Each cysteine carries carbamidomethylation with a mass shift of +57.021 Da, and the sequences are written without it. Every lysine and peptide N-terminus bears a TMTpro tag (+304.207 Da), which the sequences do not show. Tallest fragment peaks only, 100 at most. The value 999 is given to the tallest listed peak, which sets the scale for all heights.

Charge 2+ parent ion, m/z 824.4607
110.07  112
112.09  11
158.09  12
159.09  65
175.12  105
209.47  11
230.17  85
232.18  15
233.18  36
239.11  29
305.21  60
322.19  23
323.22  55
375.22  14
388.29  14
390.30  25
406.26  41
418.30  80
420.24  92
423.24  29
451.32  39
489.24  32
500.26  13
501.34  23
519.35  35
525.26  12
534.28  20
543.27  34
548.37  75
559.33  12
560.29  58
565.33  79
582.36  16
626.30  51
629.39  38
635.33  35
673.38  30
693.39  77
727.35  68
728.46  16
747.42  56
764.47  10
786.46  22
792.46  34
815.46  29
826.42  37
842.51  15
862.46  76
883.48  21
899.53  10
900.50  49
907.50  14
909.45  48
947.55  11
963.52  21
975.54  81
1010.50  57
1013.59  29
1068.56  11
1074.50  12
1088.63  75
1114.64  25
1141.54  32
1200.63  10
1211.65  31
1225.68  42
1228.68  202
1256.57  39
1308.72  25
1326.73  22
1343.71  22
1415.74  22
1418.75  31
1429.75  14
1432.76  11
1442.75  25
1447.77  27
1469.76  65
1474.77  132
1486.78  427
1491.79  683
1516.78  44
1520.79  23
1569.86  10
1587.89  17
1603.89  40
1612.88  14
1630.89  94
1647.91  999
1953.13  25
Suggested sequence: DNTINLIHTFR
Confidence: 99%
Mods: only the fixed ones | Error: +0.2 ppm | Intensity explained: 43% | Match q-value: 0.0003 | From protein: Arp2/3 complex 34 kDa subunit (ARPC2, A0A9F2R2E0) | Location: 238-248 | Neutral mass: 1646.907 Da
Fragment annotation: y1 (175.12), y2 (322.19), y3 (423.24), y4 (560.29), y5 (673.38), y6 (786.46), y7 (900.50), y8 (1013.59), y9 (1114.64), y10 (1228.68), b1 (420.24), b2 (534.28), b3 (635.33), b5 (862.46), b6 (975.54), b7 (1088.63), b8 (1225.68), b9 (1326.73), y1-17 (158.09), y4-17 (543.27), y7-17 (883.48), y10-17 (1211.65), b9-18 (1308.72), a6 (947.55), prec-18(2+) (815.46), prec (1647.91), imm. H (110.07), imm. R-17 (112.09), whole tag (305.21)

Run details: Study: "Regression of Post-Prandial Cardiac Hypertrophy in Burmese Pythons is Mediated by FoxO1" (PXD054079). The biological source of the sample is Python bivittatus. Conditions of this sample: material: heart ventricle tissue; mixed: pooled feeding timepoints (TMT multiplex). Protease: trypsin. Acquisition instrument: Q Exactive HF-X. Where isotope peaks gave a fragment's charge, it was converted to its singly charged m/z.